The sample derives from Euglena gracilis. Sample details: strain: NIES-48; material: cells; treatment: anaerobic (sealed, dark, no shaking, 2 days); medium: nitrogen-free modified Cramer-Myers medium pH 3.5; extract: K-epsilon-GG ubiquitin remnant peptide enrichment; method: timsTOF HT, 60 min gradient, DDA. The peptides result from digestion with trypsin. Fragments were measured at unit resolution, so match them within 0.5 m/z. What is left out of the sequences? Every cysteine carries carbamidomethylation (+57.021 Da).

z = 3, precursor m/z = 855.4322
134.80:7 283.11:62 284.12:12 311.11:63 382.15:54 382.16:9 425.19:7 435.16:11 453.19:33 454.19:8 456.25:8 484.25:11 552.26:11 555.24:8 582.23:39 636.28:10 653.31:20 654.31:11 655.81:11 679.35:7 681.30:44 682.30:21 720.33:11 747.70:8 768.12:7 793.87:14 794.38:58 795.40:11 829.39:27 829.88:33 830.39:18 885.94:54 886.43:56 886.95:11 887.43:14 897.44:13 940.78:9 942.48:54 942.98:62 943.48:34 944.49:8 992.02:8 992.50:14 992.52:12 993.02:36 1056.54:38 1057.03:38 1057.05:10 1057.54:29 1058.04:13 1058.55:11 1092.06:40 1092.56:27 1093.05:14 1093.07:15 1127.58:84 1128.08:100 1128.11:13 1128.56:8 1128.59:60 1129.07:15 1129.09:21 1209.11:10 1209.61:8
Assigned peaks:
* 283.11 = a_2+
* 311.11 = b_2+
* 382.15 = b_3+
* 425.19 = a_4+
* 435.16 = b_4-H2O+
* 453.19 = b_4+
* 454.19 = b_4+ iso1
* 582.23 = b_5+
* 653.31 = a_6+
* 655.81 = y_10++
* 679.35 = y_5+
* 681.30 = b_6+
* 682.30 = b_6+ iso1
* 720.33 = y_11++
* 793.87 = y_12++
* 794.38 = b_7+
* 795.40 = b_7+ iso1
* 829.88 = y_13++
* 886.43 = y_14++
* 897.44 = y_7+
* 942.98 = y_15++
* 1056.54 = y_17++
* 1092.06 = y_18++
* 1128.08 = y_19++
* 1209.11 = y_20++
Ranking:
1) FYAAEVILAFEYIHSMDILYR | very high, 99%
Modifications: none
Molecular formula: C123H178N26O32S
Matched intensity: 52%
Backbone bonds with an ion: 13 of 20
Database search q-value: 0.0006
Order not shown by the fragments: Y12-H14, S15-M16, D17-R21